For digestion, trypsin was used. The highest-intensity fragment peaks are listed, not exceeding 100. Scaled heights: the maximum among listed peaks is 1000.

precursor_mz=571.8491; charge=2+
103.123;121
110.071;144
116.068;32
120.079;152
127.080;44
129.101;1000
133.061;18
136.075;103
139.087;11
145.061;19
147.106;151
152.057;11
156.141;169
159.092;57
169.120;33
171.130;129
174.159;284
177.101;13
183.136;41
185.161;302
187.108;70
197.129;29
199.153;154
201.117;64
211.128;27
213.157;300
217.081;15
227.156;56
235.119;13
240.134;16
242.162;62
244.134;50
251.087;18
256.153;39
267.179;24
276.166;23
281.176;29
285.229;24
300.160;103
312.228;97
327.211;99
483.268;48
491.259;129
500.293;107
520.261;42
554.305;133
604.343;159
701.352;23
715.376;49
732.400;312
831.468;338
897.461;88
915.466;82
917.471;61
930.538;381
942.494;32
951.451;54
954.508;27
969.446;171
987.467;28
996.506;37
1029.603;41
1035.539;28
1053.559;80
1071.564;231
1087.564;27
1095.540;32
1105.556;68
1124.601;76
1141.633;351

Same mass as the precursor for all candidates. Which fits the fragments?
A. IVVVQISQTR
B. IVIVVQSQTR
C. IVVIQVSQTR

It is A, IVVVQISQTR. Number of matched b and y ions: 9 for A, 5 for B and 7 for C.

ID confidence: 0.99
Assignments:
  213.157 b2
  276.166 y2
  312.228 b3
  491.259 y4
  604.343 y5
  715.376 y6-NH3
  732.400 y6
  831.468 y7
  930.538 y8
  1029.603 y9